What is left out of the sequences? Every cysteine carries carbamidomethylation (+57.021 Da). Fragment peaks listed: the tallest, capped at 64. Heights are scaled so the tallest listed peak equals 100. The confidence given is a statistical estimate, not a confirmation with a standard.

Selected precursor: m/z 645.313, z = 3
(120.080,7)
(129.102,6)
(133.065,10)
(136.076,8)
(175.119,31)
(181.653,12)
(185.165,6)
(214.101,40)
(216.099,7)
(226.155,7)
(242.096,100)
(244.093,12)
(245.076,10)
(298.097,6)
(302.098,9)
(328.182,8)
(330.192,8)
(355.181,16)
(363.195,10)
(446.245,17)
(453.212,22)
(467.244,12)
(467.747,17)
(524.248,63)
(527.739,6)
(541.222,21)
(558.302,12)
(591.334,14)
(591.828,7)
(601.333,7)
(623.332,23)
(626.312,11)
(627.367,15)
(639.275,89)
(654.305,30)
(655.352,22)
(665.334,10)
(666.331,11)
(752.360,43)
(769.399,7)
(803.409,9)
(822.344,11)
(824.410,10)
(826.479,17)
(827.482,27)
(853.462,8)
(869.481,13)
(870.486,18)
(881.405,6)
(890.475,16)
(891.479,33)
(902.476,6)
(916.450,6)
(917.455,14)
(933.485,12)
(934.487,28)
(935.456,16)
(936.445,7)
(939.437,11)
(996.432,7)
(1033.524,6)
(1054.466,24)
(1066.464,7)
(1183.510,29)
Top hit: YHEYGTAIMVNPPGTQR - fairly confident, 90%
Elemental formula: C85H128N24O26S | Calculated mass: 1932.9152 Da | Share of listed intensity explained: 13% | Bond coverage: 6 of 16 | Source protein: Acetoacetate decarboxylase (Rv3519, O53564) | Residues: 72-88 | Organism: Mycobacterium tuberculosis
Labelled peaks: immonium Y (136.076); y1 (175.119); y6(2+) (328.182); y5 (558.302); y6 (655.352); y7-NH3 (752.360); y7 (769.399); b7 (822.344); b9 (1066.464)
Likely co-fragmented peptide: SGVCHIVADDELDAYDR [z=3] - y3 (453.212); y4 (524.248); b5 (541.222); y5 (639.275); b6 (654.305); b8 (824.410); y7 (881.405); b9 (939.437); y8 (996.432); b10 (1054.466); b11 (1183.510)

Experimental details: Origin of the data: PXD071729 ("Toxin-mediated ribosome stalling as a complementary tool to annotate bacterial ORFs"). The sample was sourced from Mycobacterium tuberculosis H37Rv. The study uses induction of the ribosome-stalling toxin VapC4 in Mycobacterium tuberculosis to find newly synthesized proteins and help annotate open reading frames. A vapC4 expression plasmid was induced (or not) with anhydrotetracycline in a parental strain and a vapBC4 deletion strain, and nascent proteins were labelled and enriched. Digestion protease: trypsin. Spectrometer: Orbitrap Eclipse.